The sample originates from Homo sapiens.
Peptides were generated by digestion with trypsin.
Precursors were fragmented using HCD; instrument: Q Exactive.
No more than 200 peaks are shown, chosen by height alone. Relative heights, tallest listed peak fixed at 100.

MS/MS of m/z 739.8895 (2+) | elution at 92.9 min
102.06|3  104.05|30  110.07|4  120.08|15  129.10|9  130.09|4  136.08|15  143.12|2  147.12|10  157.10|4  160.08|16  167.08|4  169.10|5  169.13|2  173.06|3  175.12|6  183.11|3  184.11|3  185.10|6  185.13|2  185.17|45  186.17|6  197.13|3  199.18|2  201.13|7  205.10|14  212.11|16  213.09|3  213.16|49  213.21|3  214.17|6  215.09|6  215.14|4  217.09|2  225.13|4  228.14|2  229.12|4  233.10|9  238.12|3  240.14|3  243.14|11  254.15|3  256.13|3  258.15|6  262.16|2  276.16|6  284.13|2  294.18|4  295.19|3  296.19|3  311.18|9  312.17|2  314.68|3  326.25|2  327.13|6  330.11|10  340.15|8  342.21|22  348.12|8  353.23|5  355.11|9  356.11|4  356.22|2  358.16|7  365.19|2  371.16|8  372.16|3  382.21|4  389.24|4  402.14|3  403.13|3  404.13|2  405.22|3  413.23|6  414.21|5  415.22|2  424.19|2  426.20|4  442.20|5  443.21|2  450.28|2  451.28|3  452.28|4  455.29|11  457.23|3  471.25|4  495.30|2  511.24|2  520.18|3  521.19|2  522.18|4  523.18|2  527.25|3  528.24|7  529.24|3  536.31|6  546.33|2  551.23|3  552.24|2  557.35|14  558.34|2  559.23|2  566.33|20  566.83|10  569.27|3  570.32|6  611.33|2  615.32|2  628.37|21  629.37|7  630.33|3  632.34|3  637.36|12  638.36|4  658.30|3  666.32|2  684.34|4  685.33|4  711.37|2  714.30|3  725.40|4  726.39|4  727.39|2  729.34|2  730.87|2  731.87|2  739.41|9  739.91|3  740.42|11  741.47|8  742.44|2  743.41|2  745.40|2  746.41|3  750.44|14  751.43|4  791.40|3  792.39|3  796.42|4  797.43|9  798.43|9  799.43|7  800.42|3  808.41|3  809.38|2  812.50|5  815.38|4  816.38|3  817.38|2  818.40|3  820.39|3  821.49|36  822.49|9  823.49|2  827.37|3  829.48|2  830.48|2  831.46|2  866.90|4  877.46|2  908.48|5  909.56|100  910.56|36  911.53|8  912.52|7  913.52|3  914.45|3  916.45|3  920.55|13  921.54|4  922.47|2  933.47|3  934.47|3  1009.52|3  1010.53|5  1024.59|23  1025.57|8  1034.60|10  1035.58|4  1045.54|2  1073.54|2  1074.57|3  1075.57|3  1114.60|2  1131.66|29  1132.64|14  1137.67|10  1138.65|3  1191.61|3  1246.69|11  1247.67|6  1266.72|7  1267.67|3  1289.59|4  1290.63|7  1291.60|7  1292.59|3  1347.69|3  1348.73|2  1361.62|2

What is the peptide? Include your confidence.
MTDPNVALTFLEK
Match confidence: confident
Other contenders: none close

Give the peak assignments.
147.12 (y1 +K); 276.16 (y2 +E); 389.24 (y3 +L); 536.31 (y4 +F); 637.36 (y5 +T); 750.44 (y6 +L); 821.49 (y7 +A); 920.55 (y8 +V); 1034.60 (y9 +N); 1131.66 (y10 +P); 566.33 (y10++); 1246.69 (y11 +D); 233.10 (b2 +MT); 348.12 (b3 +D); 559.23 (b5 +PN); 658.30 (b6 +V); 729.34 (b7 +A); 129.10 (y1-H2O); 130.09 (y1-NH3); 258.15 (y2-H2O); 452.28 (y8-NH3++); 615.32 (y11-NH3++); 215.09 (b2-H2O); 330.11 (b3-H2O); 205.10 (a2); 730.87 (p-H2O++); 311.18 (int. PNV); 382.21 (int. PNVA); 426.20 (int. DPNV); 495.30 (int. PNVAL); 102.06 (immonium E); 104.05 (immonium M); 120.08 (immonium F); 566.83 (y10++ M+1); 822.49 (y7 M+1); 823.49 (y7 M+2)

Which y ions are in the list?
y1, y2, y3, y4, y5, y6, y7, y8, y9, y10 and y11.